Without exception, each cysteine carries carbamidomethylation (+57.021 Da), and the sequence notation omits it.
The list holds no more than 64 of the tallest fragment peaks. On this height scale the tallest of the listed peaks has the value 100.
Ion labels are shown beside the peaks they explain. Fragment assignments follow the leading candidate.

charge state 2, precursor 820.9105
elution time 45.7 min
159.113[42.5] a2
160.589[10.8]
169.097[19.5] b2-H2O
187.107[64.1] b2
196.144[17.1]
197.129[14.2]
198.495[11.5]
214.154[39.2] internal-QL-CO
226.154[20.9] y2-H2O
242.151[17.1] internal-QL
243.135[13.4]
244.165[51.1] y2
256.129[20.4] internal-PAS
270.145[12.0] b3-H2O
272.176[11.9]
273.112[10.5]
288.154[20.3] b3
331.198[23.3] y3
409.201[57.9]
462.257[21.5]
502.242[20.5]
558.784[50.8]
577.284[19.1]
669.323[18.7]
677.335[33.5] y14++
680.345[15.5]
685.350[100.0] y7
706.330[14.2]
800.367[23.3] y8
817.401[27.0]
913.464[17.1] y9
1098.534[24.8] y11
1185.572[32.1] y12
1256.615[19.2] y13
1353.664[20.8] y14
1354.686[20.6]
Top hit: SVTPASGQLDPEGASPK
How sure: confident
Competing matches: none
Precursor mass error: +0.7 ppm
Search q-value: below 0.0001
Species: Cupriavidus metallidurans

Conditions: In terms of species, the sample is from Cupriavidus metallidurans CH34. Recorded for this sample: medium: Tris-buffered mineral salt medium with sodium gluconate. Protease used: trypsin. MS instrument: Orbitrap Exploris 480 | fragmentation: HCD.